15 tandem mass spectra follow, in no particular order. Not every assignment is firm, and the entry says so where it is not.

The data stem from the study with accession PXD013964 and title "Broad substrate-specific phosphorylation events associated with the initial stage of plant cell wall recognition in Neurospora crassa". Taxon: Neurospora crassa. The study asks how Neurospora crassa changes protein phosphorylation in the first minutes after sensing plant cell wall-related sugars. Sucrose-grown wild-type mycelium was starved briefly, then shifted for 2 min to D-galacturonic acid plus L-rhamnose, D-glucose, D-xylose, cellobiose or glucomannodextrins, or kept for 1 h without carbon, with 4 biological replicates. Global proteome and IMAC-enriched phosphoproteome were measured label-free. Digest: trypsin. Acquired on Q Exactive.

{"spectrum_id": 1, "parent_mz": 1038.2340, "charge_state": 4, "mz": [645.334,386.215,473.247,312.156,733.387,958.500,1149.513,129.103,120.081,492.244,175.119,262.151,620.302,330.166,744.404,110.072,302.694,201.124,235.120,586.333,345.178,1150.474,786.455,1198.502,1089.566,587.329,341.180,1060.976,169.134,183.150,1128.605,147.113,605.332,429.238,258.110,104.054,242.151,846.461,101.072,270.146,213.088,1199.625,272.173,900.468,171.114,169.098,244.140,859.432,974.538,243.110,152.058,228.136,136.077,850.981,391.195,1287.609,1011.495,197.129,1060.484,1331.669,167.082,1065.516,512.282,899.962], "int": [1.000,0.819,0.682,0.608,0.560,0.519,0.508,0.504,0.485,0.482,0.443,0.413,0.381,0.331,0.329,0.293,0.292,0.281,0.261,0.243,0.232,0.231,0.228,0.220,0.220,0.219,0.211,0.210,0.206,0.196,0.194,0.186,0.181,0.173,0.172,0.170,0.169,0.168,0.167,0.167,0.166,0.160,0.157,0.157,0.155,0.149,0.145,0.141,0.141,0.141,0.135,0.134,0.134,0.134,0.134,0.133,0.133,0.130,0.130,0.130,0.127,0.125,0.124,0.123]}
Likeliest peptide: RSSAAADSIAN[Deamidated]S[Phospho]NINTTHLDPVDAAIMNQDQIIQTESR at M+1, probability 20%; or RSSAAADS[Phospho]IANSNINTTHLDPVDAAIMNQDQIIQTESR at M+2, probability 20%; or RSSAAADSIANS[Phospho]NIN[Deamidated]TTHLDPVDAAIMNQDQIIQTESR at M+1, probability 15%; or RSSAAADSIANS[Phospho]N[Deamidated]INTTHLDPVDAAIMNQDQIIQTESR at M+1, probability 15%
Precursor neutral mass: 4148.907 Da (M+1 peak)
Fragment assignments for the first candidate:
473.25	b5+
312.16	internal DPV
733.39	y6+
492.24	y4+
175.12	y1+
262.15	y2+
620.30	y5+
110.07	Imm-H
1089.57	y9+
1060.98	b20++
258.11	internal AAD
104.05	Imm-M
846.46	y7+
101.07	Imm-Q
1199.63	y10-H2O+
244.14	b2+
859.43	b9+
974.54	y8+
391.20	y3+
1060.48	b21-H3PO4++
1331.67	y11+

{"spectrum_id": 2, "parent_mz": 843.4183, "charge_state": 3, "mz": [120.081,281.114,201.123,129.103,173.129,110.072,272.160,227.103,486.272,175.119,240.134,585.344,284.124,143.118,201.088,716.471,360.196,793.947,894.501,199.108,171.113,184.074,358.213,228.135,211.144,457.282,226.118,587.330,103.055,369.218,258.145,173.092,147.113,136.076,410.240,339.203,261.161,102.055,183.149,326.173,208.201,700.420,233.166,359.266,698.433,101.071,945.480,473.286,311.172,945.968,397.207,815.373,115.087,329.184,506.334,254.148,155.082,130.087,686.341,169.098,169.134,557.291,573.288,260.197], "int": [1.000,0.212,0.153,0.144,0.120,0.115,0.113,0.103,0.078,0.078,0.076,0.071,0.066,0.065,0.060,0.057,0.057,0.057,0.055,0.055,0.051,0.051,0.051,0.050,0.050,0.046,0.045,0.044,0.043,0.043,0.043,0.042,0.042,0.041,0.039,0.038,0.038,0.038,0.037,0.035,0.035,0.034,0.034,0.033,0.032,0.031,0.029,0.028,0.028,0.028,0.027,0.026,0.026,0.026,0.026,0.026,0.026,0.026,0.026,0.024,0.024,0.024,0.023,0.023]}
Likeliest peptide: SLAVGLPEGLMGNS[Phospho]EVGHLNIGAGR, probability 90%
Molecular formula: C104H175N32O37PS; Monoisotopic mass: 2527.2254 Da; Precursor neutral mass: 2527.233 Da; Cleavage: one end was not made by the enzyme
Fragment assignments:
201.12	b2+
173.13	a2+
110.07	Imm-H
272.16	b3+
175.12	y1+
284.12	internal PEG
360.20	y4+
894.50	y9+
228.14	internal AVG
587.33	y6+
410.24	b5-H2O+
102.06	Imm-E
700.42	y7+
945.48	y19-H3PO4++
473.29	y5+
397.21	internal GLPE
254.15	b3-H2O+

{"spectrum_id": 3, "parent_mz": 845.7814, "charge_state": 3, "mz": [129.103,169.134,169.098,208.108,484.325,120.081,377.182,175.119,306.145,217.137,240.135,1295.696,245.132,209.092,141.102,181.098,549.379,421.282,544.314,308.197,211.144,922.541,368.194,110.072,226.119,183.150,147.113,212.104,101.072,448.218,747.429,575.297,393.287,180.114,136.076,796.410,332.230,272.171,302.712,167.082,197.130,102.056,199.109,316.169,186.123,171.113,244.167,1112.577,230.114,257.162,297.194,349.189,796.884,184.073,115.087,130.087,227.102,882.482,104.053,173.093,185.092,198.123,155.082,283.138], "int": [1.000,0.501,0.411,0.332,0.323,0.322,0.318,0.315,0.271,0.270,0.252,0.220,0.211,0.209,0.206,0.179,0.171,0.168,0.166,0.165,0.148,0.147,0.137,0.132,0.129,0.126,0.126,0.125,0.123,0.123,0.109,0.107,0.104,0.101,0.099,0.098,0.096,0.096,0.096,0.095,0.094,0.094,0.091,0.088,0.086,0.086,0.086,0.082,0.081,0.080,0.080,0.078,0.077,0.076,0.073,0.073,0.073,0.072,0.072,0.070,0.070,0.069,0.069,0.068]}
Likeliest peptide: QPPAAQPPLIKPTSTLENS[Phospho]PVIR at M+1, probability 45%; or QPPAAQPPLIKPTST[Phospho]LENSPVIR at M+1, probability 5%
Too few site-determining ions to place the modification firmly.
Precursor neutral mass: 2534.322 Da (M+1 peak)
Fragment assignments for the first candidate:
208.11	b2-H2O+
484.33	y4+
377.18	b4-NH3+
175.12	y1+
306.15	b3-NH3+
240.14	internal PAA
1295.70	y12-H3PO4+
209.09	b2-NH3+
549.38	internal PPLIK
421.28	internal PPLI
308.20	internal PPL
922.54	y17-H3PO4++
368.19	internal PAAQ
226.12	b2+
101.07	a1+
448.22	b5-NH3+
575.30	b6-H2O+
102.06	Imm-E
882.48	b9-H2O+
198.12	a2+

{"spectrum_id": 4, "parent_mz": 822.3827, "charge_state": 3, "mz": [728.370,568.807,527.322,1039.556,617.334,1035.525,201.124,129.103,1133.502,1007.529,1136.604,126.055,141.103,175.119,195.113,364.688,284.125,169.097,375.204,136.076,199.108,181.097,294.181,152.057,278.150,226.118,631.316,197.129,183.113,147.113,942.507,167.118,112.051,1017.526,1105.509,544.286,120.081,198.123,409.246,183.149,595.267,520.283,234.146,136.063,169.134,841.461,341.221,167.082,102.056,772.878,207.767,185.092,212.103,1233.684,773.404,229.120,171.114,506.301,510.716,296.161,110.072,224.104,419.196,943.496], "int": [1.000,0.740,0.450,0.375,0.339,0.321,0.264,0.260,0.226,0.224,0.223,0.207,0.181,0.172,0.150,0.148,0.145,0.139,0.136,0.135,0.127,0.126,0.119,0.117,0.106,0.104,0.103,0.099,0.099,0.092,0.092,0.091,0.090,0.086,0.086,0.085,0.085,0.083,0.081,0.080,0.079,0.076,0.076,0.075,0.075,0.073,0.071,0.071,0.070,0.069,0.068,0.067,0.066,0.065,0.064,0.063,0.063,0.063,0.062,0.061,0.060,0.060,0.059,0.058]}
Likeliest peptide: GSVS[Phospho]S[Phospho]SAREPLPPPTIPSGPASGR at M+1, probability 25%; or GSVSS[Phospho]S[Phospho]AREPLPPPTIPSGPASGR at M+1, probability 15%; or GSVS[Phospho]SS[Phospho]AREPLPPPTIPSGPASGR at M+1, probability 15%; or GS[Phospho]VS[Phospho]SSAREPLPPPTIPSGPASGR at M+1, probability 15%
Too few site-determining ions to place the modification firmly.
Precursor neutral mass: 2464.126 Da (M+1 peak)
Fragment assignments for the first candidate:
728.37	y8+
568.81	y12++
1039.56	y11+
617.33	y13++
1133.50	b11-H3PO4+
1136.60	y12+
141.10	internal PA-CO
175.12	y1+
195.11	internal PP
364.69	y8++
169.10	internal PA
199.11	internal PT
181.10	internal PT-H2O
278.15	internal PPT-H2O
226.12	b3-H2O+
631.32	y7+
942.51	y10+
167.12	internal PP-CO
544.29	y6+
409.25	internal PPTI
520.28	y11++
841.46	y9+
167.08	internal PS-H2O
102.06	Imm-E
185.09	internal PS
171.11	internal PT-CO
506.30	internal PPPTI
510.72	b10-H3PO4++
296.16	internal PPT

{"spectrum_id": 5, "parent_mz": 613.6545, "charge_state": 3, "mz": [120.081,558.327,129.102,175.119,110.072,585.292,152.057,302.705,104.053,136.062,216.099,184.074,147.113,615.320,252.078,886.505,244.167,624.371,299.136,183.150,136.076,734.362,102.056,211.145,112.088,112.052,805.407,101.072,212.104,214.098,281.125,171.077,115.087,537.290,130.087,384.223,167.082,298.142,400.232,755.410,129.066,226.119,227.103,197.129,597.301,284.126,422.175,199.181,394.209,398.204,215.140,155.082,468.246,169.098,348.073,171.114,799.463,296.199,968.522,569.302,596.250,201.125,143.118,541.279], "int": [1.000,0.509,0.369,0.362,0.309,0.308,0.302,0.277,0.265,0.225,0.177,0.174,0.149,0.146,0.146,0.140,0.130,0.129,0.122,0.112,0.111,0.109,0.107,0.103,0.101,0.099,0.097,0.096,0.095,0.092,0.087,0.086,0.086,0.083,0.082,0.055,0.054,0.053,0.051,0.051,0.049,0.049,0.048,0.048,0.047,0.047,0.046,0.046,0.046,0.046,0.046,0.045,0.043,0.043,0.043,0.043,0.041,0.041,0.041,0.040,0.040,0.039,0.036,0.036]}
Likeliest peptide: ILS[Phospho]LSQMVSGALPGGSIK at M+1, probability 50%; or ILSLS[Phospho]QMVSGALPGGSIK at M+1, probability 40%
Too few site-determining ions to place the modification firmly.
Precursor neutral mass: 1837.942 Da (M+1 peak)
Fragment assignments for the first candidate:
558.33	y6+
129.10	y1-H2O+
104.05	Imm-M
147.11	y1+
886.51	y10+
624.37	b6-H3PO4+
101.07	Imm-Q
130.09	y1-NH3+
400.23	y9++
755.41	b7-H3PO4+
199.18	a2+
799.46	y9+
296.20	b3-H3PO4+
968.52	y11-NH3+

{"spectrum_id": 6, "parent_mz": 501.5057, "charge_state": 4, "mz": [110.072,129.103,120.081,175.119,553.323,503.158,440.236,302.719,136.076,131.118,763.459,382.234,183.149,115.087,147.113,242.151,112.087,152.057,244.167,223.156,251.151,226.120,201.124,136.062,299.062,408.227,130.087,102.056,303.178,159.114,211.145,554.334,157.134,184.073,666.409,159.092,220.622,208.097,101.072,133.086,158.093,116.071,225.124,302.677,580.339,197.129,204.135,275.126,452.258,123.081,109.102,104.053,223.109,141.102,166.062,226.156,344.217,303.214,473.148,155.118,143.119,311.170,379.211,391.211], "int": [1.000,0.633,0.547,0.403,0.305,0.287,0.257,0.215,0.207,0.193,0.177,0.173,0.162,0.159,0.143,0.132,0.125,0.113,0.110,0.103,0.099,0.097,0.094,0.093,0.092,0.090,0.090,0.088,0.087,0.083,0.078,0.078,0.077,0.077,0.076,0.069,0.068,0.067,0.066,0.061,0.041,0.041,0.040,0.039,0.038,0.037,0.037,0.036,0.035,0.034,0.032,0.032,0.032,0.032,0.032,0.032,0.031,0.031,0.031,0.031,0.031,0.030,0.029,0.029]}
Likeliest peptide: LQLQHHSLS[Phospho]DPLLHQR at M+1, probability 55%; or LQLQHHS[Phospho]LSDPLLHQR at M+1, probability 40%
Too few site-determining ions to place the modification firmly.
Precursor neutral mass: 2001.994 Da (M+1 peak)
Fragment assignments for the first candidate:
110.07	Imm-H
175.12	y1+
553.32	y4+
440.24	y3+
763.46	y6+
382.23	y6++
242.15	b2+
112.09	Imm-R-NH3
303.18	y2+
666.41	y5+
220.62	y3++
101.07	Imm-Q
158.09	y1-NH3+
225.12	b2-NH3+
379.21	b6++

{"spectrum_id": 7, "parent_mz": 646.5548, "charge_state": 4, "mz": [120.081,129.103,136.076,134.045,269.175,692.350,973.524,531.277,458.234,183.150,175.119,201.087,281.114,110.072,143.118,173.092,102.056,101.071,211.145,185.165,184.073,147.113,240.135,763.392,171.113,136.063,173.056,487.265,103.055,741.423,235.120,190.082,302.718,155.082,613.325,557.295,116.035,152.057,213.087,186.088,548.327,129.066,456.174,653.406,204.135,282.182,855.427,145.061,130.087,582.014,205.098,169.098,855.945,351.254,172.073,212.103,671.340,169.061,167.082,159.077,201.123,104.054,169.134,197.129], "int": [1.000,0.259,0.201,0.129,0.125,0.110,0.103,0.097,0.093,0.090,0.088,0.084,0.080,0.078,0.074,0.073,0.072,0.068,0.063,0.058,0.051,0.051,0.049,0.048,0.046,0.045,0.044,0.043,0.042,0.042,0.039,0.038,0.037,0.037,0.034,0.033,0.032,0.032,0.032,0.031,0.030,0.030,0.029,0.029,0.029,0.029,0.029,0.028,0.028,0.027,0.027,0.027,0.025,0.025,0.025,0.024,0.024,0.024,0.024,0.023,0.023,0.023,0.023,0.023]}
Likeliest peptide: DGQGQGQGGHVNS[Phospho]PPLPLAPHPGER at M+1, probability 85%
Molecular formula: C106H165N36O38P; Monoisotopic mass: 2581.1823 Da; Precursor neutral mass: 2582.190 Da (M+1 peak)
Fragment assignments:
692.35	y6+
973.52	y9+
458.23	y4+
175.12	y1+
110.07	Imm-H
102.06	Imm-E
101.07	Imm-Q
763.39	y7+
173.06	b2+
487.27	y9++
145.06	a2+

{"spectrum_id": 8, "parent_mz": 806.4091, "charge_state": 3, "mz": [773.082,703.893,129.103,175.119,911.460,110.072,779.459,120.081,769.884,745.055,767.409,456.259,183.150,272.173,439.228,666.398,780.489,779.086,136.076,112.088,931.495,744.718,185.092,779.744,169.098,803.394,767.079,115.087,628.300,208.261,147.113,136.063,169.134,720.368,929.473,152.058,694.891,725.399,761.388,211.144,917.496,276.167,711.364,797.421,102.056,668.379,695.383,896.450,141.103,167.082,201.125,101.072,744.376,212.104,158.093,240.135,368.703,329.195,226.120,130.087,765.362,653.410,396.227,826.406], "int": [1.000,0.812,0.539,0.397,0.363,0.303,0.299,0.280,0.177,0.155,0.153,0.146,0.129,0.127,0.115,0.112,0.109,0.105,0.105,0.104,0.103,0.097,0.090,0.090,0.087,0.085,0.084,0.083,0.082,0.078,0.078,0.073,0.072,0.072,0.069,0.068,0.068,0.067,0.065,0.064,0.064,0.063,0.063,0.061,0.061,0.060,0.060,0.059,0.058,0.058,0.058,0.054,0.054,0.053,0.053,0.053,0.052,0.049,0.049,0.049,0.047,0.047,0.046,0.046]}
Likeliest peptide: KSEIIQAFAAGRLTEYM[Oxidation]DTTR, probability 15%; or KWQADFAAQYPKANT[Phospho]LIATAK at M+1, probability 10%
The evidence is split between these peptides.
Precursor neutral mass: 2416.205 Da
Fragment assignments for the first candidate:
175.12	y1+
120.08	Imm-F
136.08	Imm-Y
112.09	Imm-R-NH3
917.50	b8+
276.17	y2+
102.06	Imm-E
101.07	Imm-Q
158.09	y1-NH3+

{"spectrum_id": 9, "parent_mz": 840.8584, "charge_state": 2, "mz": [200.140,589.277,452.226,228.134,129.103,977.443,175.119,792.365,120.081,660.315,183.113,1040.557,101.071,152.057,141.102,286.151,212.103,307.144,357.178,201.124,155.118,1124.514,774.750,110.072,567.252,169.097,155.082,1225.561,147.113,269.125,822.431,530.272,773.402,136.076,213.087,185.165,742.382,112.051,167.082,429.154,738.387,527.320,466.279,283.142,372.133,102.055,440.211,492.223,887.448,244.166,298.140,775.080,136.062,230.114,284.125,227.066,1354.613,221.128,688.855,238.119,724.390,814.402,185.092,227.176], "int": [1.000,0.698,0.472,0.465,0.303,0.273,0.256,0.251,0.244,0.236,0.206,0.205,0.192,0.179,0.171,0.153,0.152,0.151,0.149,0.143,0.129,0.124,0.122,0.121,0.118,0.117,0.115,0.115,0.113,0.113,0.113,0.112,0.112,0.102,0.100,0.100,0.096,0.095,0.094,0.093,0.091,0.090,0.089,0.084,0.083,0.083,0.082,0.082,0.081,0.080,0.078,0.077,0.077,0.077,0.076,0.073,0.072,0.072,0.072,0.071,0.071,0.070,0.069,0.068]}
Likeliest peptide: NIETFGQGS[Phospho]VDGGYR at M+1, probability 90%
Molecular formula: C68H103N20O28P; Monoisotopic mass: 1678.6988 Da; Precursor neutral mass: 1679.702 Da (M+1 peak)
Fragment assignments:
200.14	a2+
452.23	y4+
228.13	b2+
977.44	y10-H3PO4+
175.12	y1+
792.37	y8-H3PO4+
120.08	Imm-F
101.07	Imm-Q
357.18	b3+
1124.51	y11-H3PO4+
567.25	y5+
1225.56	y12-H3PO4+
136.08	Imm-Y
102.06	Imm-E
440.21	b4-H2O+
1354.61	y13-H3PO4+

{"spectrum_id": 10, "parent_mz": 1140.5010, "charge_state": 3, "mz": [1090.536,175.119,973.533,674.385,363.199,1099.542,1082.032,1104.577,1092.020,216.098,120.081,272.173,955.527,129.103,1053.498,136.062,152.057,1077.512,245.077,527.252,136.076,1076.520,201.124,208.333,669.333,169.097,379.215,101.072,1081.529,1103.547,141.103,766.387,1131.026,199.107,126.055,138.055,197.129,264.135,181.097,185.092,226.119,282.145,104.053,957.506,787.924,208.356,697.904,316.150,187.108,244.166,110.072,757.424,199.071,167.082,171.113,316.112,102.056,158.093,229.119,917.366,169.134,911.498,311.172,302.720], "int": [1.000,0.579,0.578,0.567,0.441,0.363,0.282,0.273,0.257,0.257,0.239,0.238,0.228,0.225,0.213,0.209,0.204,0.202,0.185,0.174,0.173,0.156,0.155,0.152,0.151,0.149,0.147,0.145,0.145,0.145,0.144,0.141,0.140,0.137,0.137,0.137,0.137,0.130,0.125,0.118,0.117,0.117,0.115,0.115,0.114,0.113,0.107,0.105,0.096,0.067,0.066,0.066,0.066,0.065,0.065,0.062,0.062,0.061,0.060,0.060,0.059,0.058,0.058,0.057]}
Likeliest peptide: QQNGVGDEDDVDMLDDGS[Phospho]VPNQEPLRPVSGR at M+1, probability 20%; or QQNGVGDEDDVDMLDDGSVPNQEPLRPVS[Phospho]GR at M+1, probability 15%
Too few site-determining ions to place the modification firmly.
Precursor neutral mass: 3418.481 Da (M+1 peak)
Fragment assignments for the first candidate:
175.12	y1+
527.25	b5+
101.07	a1+
104.05	Imm-M
787.92	y15-H3PO4++
102.06	Imm-E
158.09	y1-NH3+

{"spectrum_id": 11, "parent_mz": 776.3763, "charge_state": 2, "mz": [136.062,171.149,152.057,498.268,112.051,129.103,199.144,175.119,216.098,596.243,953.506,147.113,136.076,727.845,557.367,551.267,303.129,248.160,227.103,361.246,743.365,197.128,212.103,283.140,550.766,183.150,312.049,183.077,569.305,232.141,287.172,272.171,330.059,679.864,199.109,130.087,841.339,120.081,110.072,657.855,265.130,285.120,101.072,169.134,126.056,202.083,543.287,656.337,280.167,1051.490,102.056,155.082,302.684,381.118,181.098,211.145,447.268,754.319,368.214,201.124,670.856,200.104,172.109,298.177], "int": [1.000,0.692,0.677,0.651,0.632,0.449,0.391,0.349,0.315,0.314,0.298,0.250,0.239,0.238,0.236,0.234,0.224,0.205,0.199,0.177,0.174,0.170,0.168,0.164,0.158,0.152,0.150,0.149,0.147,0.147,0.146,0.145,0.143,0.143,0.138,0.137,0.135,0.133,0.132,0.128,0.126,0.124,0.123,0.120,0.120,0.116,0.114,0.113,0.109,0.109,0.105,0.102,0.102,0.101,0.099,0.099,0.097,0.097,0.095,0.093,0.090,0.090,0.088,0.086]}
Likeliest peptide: VVTNSPLSSAPNS[Phospho]AK, probability 99%
Molecular formula: C62H107N18O26P; Monoisotopic mass: 1550.7342 Da; Precursor neutral mass: 1550.738 Da; Cleavage: one end was not made by the enzyme
Fragment assignments:
171.15	a2+
498.27	y5-H3PO4+
129.10	y1-H2O+
199.14	b2+
596.24	y5+
953.51	y10-H3PO4+
147.11	y1+
303.13	internal TNS
743.37	y8-H3PO4+
283.14	internal APN
569.31	y6-H3PO4+
287.17	y3-H3PO4+
130.09	y1-NH3+
841.34	y8+
285.12	internal TNS-H2O
656.34	y7-H3PO4+
280.17	internal SPL-H2O
1051.49	y10+
754.32	y7+
201.12	y2-NH3+
298.18	internal SPL

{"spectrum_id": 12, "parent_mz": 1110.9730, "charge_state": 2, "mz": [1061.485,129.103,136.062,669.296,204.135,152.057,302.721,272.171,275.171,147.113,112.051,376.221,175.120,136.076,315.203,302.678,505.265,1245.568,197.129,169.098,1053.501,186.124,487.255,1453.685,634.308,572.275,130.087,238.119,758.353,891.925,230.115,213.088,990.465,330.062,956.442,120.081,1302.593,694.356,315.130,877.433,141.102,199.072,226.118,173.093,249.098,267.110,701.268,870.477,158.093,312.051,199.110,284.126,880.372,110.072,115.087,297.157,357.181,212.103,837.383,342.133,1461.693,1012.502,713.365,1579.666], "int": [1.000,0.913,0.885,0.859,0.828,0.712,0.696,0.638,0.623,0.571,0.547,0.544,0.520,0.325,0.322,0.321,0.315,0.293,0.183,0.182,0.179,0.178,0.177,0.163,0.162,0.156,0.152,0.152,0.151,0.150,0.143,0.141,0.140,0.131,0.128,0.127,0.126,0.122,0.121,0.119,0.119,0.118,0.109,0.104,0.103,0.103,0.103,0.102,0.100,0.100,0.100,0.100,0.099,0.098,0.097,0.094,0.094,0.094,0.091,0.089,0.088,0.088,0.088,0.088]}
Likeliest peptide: AASEGRDPATS[Phospho]GYGSVEETAGK at M+1, probability 75%; or AAS[Phospho]EGRDPATSGYGSVEETAGK at M+1, probability 20%
Too few site-determining ions to place the modification firmly.
Precursor neutral mass: 2219.931 Da (M+1 peak)
Fragment assignments for the first candidate:
1061.49	precursor-H3PO4++
129.10	y1-H2O+
669.30	b7-H2O+
204.14	y2+
275.17	y3+
147.11	y1+
376.22	y4+
136.08	Imm-Y
505.27	y5+
1245.57	b13-H3PO4+
169.10	internal PA
186.12	y2-H2O+
487.26	y5-H2O+
634.31	y6+
572.28	b6+
130.09	y1-NH3+
230.12	b3+
213.09	internal DP
990.47	y20-H3PO4++
956.44	b10+
1302.59	b14-H3PO4+
877.43	y9+
141.10	internal PA-CO
173.09	internal AT
284.13	internal DPA
115.09	a2+
212.10	b3-H2O+
837.38	b9-H2O+

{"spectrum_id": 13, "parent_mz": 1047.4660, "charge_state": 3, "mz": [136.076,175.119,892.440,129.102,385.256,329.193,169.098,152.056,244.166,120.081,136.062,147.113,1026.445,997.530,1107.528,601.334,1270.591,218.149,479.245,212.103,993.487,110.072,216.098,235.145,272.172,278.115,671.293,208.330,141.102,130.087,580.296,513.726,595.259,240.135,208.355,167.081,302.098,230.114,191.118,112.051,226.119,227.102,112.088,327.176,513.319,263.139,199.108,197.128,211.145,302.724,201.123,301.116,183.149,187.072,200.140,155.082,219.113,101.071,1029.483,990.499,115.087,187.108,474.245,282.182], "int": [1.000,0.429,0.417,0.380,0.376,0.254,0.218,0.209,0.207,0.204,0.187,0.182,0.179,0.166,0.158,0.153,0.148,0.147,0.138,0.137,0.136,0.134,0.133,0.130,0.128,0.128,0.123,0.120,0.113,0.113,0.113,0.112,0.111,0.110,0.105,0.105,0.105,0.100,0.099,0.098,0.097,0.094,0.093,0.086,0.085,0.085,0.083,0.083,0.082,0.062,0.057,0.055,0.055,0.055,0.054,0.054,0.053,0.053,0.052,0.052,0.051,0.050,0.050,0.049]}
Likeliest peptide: RS[Phospho]TFVSNATYVDGEYVYNTPNTTGSSTK at M+1, probability 55%; or RST[Phospho]FVSNATYVDGEYVYNTPNTTGSSTK at M+1, probability 35%
Too few site-determining ions to place the modification firmly.
Precursor neutral mass: 3139.376 Da (M+1 peak)
Fragment assignments for the first candidate:
136.08	Imm-Y
892.44	y9+
129.10	y1-H2O+
120.08	Imm-F
147.11	y1+
1026.45	b9-H2O+
1107.53	y11+
1270.59	y12+
479.25	y5+
993.49	y10+
671.29	b5+
130.09	y1-NH3+
580.30	y6+
513.73	b9-H2O++
595.26	b10-H2O++
302.10	internal DGE
112.09	Imm-R-NH3
327.18	b3-H3PO4+
474.25	b4-H3PO4+

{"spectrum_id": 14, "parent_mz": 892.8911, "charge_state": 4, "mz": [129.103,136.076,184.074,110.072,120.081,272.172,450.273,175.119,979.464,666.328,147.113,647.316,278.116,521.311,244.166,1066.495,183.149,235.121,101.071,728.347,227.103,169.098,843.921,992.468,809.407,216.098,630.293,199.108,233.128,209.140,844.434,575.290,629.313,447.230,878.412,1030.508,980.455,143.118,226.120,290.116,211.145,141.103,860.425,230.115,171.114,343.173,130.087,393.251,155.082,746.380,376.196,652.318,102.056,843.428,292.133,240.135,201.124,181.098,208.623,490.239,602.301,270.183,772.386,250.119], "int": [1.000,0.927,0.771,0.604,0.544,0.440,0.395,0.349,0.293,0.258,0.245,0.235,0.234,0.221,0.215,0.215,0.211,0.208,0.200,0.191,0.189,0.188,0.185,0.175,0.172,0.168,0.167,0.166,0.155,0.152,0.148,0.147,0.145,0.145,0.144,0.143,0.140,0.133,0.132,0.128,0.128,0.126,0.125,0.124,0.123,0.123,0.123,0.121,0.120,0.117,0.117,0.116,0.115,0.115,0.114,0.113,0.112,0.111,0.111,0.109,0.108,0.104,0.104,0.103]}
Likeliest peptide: KSMAPSM[Oxidation]ASASGMRS[Phospho]PPTPGSPYQSPTEHNEPR at M+2, probability 10%; or KSMAPSM[Oxidation]ASASGMRSPPTPGSPY[Phospho]QSPTEHNEPR at M+2, probability 10%; or KSMAPSM[Oxidation]AS[Phospho]ASGMRSPPTPGSPYQSPTEHNEPR at M+2, probability 5%; or KSMAPSMAS[Phospho]ASGM[Oxidation]RSPPTPGSPYQSPTEHNEPR at M+2, probability 5%
Too few site-determining ions to place the modification firmly.
Precursor neutral mass: 3567.535 Da (M+2 peak)
Fragment assignments for the first candidate:
136.08	Imm-Y
110.07	Imm-H
272.17	y2+
175.12	y1+
979.46	y8+
1066.50	y9+
101.07	Imm-Q
216.10	internal ASG
630.29	internal PGSPYQ
199.11	b2-NH3+
290.12	internal SMA
230.12	internal ASA
652.32	y5+
102.06	Imm-E
490.24	y8++
602.30	b6+

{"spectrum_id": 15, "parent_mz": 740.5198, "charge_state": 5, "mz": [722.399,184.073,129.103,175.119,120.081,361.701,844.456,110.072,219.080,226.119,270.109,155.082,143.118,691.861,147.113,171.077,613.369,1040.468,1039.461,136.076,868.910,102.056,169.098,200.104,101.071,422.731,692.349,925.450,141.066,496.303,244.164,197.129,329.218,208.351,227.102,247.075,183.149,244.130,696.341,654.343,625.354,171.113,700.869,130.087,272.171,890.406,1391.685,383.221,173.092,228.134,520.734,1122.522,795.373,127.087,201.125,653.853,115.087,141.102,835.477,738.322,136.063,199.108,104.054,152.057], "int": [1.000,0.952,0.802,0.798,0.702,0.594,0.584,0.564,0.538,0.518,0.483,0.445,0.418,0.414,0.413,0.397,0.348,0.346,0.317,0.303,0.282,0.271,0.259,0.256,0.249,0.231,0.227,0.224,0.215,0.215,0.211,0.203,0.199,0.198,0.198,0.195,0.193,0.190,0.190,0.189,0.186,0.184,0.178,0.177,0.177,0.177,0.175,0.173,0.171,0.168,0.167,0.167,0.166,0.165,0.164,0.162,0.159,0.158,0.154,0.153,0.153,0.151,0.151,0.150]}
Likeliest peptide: DMDSATAAGLPGTSSGEQSGGGHHPGSMS[Phospho]DIPEIAHR at M+1, probability 40%; or DMDSATAAGLPGTSSGEQSGGGHHPGS[Phospho]MSDIPEIAHR at M+1, probability 30%
Too few site-determining ions to place the modification firmly.
Precursor neutral mass: 3697.563 Da (M+1 peak)
Fragment assignments for the first candidate:
722.40	y6+
175.12	y1+
361.70	y6++
110.07	Imm-H
219.08	a2+
226.12	internal ATA-H2O
102.06	Imm-E
200.10	internal AAG
101.07	Imm-Q
496.30	y4+
247.08	b2+
244.13	internal ATA
696.34	y13-H3PO4++
625.35	y5+
890.41	y17-H3PO4++
1391.69	y13-H3PO4+
383.22	y3+
835.48	y7+
104.05	Imm-M